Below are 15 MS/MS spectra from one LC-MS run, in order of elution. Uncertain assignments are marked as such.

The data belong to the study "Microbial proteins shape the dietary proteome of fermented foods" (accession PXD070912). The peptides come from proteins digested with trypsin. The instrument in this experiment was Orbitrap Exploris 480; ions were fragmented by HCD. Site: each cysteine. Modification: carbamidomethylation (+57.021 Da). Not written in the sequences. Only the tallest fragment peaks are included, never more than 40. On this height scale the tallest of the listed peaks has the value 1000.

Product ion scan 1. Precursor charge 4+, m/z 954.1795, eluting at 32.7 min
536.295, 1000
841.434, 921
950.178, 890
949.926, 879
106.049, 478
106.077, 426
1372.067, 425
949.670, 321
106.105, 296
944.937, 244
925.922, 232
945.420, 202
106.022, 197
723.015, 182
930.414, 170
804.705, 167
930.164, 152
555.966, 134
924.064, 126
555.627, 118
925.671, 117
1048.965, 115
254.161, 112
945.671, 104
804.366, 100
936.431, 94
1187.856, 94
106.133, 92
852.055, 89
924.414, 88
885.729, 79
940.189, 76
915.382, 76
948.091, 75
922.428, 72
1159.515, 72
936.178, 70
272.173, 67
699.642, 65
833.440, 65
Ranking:
1) RPSHGKHEDDEDEDEEEDQPRPDHPPQRPSRP (40%)
Labelled peaks: y9^2 536.295, precursor-NH3^4 M+1 950.178, precursor-NH3^4 949.926, b23^2 1372.067, precursor-H2O^4 949.670, y18^3 723.015, y20^3 M+1 804.705, y14^3 M+1 555.966, y23^3 924.064, y14^3 555.627, b2 254.161, y20^3 804.366, y22^3 885.729, b10 1159.515, y2 272.173

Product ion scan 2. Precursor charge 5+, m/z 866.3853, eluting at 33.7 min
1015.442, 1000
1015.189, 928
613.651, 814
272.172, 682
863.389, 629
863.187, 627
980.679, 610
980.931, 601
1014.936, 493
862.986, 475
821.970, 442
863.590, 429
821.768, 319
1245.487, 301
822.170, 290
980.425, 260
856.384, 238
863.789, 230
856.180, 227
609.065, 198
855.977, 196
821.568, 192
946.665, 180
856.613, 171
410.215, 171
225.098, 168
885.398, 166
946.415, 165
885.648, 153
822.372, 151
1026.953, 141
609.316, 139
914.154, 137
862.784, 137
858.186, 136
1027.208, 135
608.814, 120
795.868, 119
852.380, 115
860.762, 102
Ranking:
1) SHGKHEDDEDEDEEEDQPRPDHPPQRPSRPEQQEPR (60%)
Labelled peaks: y15^3 613.651, y2 272.172, precursor-NH3^5 M+2 863.389, precursor-NH3^5 M+1 863.187, precursor-NH3^5 862.986, y34^5 M+2 821.970, precursor-NH3^5 M+3 863.590, y34^5 M+1 821.768, b21^2 1245.487, y34^5 M+3 822.170, y34^5 821.568, b4 410.215, b2 225.098, precursor-H2O^5 862.784

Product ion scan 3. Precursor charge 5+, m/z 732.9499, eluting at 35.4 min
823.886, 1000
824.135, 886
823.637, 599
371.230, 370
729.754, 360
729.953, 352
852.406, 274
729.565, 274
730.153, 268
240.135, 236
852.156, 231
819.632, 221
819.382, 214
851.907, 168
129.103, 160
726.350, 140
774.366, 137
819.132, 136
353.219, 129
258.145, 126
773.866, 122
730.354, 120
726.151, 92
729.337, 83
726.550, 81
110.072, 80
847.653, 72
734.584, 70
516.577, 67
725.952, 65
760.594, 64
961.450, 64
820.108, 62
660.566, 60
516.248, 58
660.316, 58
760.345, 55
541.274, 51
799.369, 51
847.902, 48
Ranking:
1) EKLPGVGGGN(+0.98)NNKEHAHTTTAPTTATNHPADQHEK (15%)
2) EKLPGVGGGNNN(+0.98)KEHAHTTTAPTTATNHPADQHEK (15%)
3) EKLPGVGGGNN(+0.98)NKEHAHTTTAPTTATNHPADQHEK (15%)
4) EKLPGVGGGNNNKEHAHTTTAPTTATN(+0.98)HPADQHEK (10%)
The site of the modification is ambiguous.
Labelled peaks (best match): b3 371.230, b2-H2O 240.135, y1-H2O 129.103, y14^2 M+1 774.366, b3-H2O 353.219, b2 258.145, y14^2 773.866, imm H 110.072, y8 961.450, y14^3 516.248, y4 541.274

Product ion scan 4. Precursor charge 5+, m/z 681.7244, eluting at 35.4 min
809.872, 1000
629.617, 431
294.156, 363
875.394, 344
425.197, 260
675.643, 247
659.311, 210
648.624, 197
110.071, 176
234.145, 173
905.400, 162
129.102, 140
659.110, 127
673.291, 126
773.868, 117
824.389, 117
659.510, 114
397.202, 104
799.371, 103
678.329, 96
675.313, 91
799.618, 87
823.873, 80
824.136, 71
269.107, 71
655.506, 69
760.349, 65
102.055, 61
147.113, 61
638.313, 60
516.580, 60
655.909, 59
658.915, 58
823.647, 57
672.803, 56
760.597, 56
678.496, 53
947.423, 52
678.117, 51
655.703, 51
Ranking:
1) LPGVGGGN(+0.98)N(+0.98)NKEHAHTTTAPTTATNHPADQHEK (10%)
2) LPGVGGGN(+0.98)NN(+0.98)KEHAHTTTAPTTATNHPADQHEK (10%)
3) LPGVGGGNN(+0.98)N(+0.98)KEHAHTTTAPTTATNHPADQHEK (10%)
4) LPGVGGGN(+0.98)NNKEHAHTTTAPTTATNHPADQHEK via the M+1 peak (5%)
Labelled peaks (best match): y32^5 M+1 659.311, imm H 110.071, y1-H2O 129.102, y32^5 659.110, y14^2 773.868, y7 824.389, y32^5 M+2 659.510, precursor-NH3^5 678.329, imm E 102.055, y1 147.113, precursor-H2O^5 678.117

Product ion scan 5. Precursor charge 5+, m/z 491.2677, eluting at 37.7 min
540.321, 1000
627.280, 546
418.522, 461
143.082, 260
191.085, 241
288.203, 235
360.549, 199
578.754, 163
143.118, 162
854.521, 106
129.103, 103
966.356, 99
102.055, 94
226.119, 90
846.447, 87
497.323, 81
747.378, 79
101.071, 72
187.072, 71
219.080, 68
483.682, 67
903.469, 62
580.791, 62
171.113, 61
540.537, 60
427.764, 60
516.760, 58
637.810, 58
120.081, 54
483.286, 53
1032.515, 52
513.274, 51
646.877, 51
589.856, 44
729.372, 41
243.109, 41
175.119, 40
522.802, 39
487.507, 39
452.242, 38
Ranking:
1) AVSHPPASVGEQNVPQAGTKPKPR (90%)
Labelled peaks: y10^2 540.321, y10^3 360.549, a2 143.118, y8 854.521, imm E 102.055, int PQ 226.119, b9 846.447, y4 497.323, b8 747.378, imm Q 101.071, int GE 187.072, b10 903.469, b12^2 580.791, b2 171.113, y8^2 427.764, b11^2 516.760, b13^2 637.810, y9-NH3^2 483.286, b11 1032.515, y12^2 646.877, y11^2 589.856, b8-H2O 729.372, int QN 243.109, y1 175.119, b10^2 452.242

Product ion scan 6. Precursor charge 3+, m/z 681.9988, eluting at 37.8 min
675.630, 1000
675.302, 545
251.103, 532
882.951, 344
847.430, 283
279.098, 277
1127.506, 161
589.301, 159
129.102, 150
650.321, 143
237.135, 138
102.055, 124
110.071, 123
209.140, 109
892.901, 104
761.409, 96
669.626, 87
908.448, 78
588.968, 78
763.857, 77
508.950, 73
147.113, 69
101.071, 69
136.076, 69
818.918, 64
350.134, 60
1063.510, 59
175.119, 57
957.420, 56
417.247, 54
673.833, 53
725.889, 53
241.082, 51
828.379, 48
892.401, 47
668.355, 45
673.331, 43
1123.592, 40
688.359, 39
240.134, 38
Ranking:
1) DYAGDAAQKSKGYVGDAAQK via the M+1 peak (99%)
Labelled peaks: a2 251.103, y18^2 882.951, y17^2 847.430, b2 279.098, y6 589.301, y1-H2O 129.102, y15^2 761.409, y9 908.448, y18^3 588.968, y1 147.113, imm Q 101.071, imm Y 136.076, y16^2 818.918, b3 350.134, y4 417.247, y14^2 725.889, y7 688.359

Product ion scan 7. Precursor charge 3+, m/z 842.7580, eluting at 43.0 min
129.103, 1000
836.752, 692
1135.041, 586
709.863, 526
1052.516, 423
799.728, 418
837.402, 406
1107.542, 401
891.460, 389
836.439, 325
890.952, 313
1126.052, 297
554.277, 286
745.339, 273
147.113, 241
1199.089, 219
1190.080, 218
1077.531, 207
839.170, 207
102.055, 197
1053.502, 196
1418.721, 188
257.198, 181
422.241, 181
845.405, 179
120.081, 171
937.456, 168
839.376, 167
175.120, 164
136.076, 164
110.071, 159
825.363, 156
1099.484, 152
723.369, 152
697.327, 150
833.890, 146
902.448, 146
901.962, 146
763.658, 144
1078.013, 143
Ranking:
1) KKDEEDKPHPQEEVIATEFQK via the M+1 peak (99%)
Labelled peaks: b2^2 129.103, precursor-NH3^3 836.752, y19^2 1135.041, y12^2 709.863, b18^2 1052.516, y20^3 799.728, b9 1107.542, b19^2 1126.052, b9^2 554.277, b6 745.339, y1 147.113, y20^2 1199.089, b20^2 1190.080, y18^2 1077.531, imm E 102.055, y12 1418.721, b2 257.198, y3 422.241, b14^2 845.405, imm F 120.081, imm H 110.071, y6 723.369

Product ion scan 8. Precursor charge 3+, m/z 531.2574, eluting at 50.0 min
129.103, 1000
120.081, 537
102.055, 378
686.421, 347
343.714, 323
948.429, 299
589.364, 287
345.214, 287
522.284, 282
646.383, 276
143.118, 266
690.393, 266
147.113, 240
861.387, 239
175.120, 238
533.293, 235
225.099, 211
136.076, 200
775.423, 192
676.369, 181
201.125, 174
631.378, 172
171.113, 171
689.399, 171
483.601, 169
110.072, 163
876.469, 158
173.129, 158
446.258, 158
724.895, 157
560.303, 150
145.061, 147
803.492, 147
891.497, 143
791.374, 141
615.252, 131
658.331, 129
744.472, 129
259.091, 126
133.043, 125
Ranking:
1) SHN(+0.98)QFTTELSTPTK (70%)
2) SHNQ(+0.98)FTTELSTPTK (30%)
The site of the modification is ambiguous.
Labelled peaks (best match): y1-H2O 129.103, imm F 120.081, imm E 102.055, y3 345.214, y6 646.383, y1 147.113, y5 533.293, b2 225.099, y7 775.423, imm H 110.072, y8 876.469, y4 446.258, b5 615.252

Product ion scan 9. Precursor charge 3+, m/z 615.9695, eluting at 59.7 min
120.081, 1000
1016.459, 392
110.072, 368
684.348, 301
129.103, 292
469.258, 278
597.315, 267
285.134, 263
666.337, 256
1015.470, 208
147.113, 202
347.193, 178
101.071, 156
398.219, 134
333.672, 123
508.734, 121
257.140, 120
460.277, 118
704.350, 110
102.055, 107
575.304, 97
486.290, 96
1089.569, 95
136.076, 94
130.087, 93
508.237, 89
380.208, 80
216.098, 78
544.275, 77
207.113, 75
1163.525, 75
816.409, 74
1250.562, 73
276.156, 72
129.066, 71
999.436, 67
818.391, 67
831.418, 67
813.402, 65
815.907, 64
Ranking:
1) HFLAQSFNT(-18.01)NEDIAEK (85%)
Labelled peaks: imm F 120.081, imm H 110.072, b6 684.348, y1-H2O 129.103, b4 469.258, b5 597.315, b2 285.134, b6-H2O 666.337, y9 1015.470, y1 147.113, y3 347.193, imm Q 101.071, b3 398.219, b6-H2O^2 333.672, a2 257.140, y4 460.277, y6 704.350, imm E 102.055, y5 575.304, y1-NH3 130.087, y9^2 508.237, b3-H2O 380.208, int QS 216.098, y2 276.156, y7 818.391, b7 831.418, b7-H2O 813.402

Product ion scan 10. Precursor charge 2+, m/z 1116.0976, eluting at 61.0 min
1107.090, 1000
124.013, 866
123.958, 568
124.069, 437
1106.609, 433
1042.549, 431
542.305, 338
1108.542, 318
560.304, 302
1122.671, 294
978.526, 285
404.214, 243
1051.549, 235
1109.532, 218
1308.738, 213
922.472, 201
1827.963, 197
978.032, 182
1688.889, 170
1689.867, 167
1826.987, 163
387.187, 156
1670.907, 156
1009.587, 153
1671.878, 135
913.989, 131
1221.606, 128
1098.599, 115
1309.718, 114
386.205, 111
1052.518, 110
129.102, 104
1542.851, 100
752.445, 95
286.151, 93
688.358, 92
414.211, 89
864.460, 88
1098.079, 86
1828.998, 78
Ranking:
1) REQKPLGSIIGESFQGVQEK via the M+1 peak (99%)
Labelled peaks: precursor-NH3^2 1107.090, precursor-H2O^2 1106.609, b19^2 1042.549, b4 542.305, y10 1108.542, y5 560.304, b10 1122.671, b18^2 M+1 978.526, y3 404.214, b12 1308.738, y8 922.472, b18^2 978.032, y16 1688.889, b17 1826.987, y3-NH3 387.187, b15 1670.907, b9 1009.587, y16-NH3 1671.878, b17^2 913.989, y11 1221.606, y3-H2O 386.205, y1-H2O 129.102, b14 1542.851, b6 752.445, b2 286.151, y6 688.358, b3 414.211, b16^2 864.460

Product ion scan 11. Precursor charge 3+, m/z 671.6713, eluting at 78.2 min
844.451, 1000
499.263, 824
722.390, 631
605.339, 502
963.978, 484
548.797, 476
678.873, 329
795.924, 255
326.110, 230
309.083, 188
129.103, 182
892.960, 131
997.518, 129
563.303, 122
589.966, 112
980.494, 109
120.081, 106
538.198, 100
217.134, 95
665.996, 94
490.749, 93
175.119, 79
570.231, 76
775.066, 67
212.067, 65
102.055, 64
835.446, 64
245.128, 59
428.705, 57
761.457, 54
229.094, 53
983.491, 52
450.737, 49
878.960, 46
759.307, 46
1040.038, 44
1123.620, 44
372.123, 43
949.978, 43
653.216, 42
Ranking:
1) NNN(-17.03)PFSFLVPPQESQRR (75%)
Labelled peaks: y14^2 844.451, y8^2 499.263, y12^2 722.390, y10^2 605.339, y9^2 548.797, y11^2 678.873, y13^2 795.924, b3 326.110, b3-NH3 309.083, y15^2 892.960, y8 997.518, y14^3 563.303, y8-NH3 980.494, imm F 120.081, int PF-CO 217.134, precursor-NH3^3 665.996, y8-NH3^2 490.749, y1 175.119, b5 570.231, b2-NH3 212.067, imm E 102.055, y14-H2O^2 835.446, int PF 245.128, b2 229.094, y7^2 450.737, y16^2 949.978

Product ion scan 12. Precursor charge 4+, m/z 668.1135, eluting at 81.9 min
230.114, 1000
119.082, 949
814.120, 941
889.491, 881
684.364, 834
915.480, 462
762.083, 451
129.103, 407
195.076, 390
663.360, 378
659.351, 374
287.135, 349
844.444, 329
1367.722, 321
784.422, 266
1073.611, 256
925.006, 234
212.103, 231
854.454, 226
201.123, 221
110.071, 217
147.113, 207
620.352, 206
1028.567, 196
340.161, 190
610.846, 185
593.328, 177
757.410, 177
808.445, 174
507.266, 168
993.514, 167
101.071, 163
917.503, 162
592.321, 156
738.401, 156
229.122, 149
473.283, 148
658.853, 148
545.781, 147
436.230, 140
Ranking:
1) TQGVAGLGHAPISLPNQLASHFGLQR (99%)
Labelled peaks: b2 230.114, y24^3 814.120, y16^2 889.491, b8 684.364, y8 915.480, y22^3 762.083, b3 287.135, y7 844.444, y12 1367.722, y14^2 784.422, y17^2 925.006, b2-H2O 212.103, int IS 201.123, imm H 110.071, y5 620.352, y9 1028.567, int PNQ 340.161, y16^3 593.328, y6 757.410, imm Q 101.071, y21^3 738.401, y4 473.283

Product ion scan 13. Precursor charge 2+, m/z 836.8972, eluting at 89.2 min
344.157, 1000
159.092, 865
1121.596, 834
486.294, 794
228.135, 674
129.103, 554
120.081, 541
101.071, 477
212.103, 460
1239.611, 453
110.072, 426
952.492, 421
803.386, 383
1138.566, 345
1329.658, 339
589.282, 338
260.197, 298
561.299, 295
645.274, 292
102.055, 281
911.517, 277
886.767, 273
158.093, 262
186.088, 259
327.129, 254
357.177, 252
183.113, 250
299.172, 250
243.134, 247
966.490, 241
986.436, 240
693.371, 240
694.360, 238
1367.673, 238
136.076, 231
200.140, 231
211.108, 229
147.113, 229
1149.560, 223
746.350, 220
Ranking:
1) IESEGGLIETWNPNN (25%)
Labelled peaks: y3 344.157, imm W 159.092, b12 1329.658, imm E 102.055, y3-NH3 327.129, b2 243.134

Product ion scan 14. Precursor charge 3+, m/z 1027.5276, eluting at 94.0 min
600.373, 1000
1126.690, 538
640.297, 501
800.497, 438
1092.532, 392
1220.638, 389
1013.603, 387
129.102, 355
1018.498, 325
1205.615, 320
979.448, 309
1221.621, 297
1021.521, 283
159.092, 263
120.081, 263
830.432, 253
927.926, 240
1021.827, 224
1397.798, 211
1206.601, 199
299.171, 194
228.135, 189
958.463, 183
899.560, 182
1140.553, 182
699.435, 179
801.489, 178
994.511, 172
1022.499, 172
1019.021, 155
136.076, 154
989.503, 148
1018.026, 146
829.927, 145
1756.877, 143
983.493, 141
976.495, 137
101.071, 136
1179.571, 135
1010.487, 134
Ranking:
1) LPEDANPNQISCTLEN(+0.98)GVLNVTVPKVEK via the M+1 peak (90%)
Labelled peaks: y5 600.373, y10 1126.690, b6 640.297, y7 800.497, b10 1092.532, y22^2 1220.638, y9 1013.603, y1-H2O 129.102, b9 979.448, precursor-NH3^3 1021.521, y13 1397.798, int LN 228.135, y8 899.560, y6 699.435, y18^2 994.511, y27^3 989.503, imm Q 101.071, b11 1179.571

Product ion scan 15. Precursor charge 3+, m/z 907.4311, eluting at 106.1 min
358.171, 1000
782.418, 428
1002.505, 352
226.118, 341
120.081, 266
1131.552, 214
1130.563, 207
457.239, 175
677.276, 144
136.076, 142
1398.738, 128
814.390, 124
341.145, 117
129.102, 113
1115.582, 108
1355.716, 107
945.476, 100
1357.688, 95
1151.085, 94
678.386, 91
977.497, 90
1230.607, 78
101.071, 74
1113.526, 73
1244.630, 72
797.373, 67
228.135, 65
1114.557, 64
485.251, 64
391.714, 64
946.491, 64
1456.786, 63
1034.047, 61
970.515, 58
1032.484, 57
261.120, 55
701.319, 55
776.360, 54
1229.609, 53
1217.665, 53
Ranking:
1) LDATANDIPSETFDVQ(+0.98)GYPTVYFR (60%)
2) LDATANDIPSETFDVQGYPTVYFR via the M+1 peak (20%)
Deamidation and a 13C precursor both add about 1 Da.
Labelled peaks (best match): int ATAN 358.171, y6 782.418, y8 1002.505, imm F 120.081, y9 1131.552, int PSETFD 677.276, imm Y 136.076, b8 814.390, y7 945.476, y10 1230.607, y9-H2O 1113.526, y13^2 797.373, y3 485.251, y6^2 391.714, b7 701.319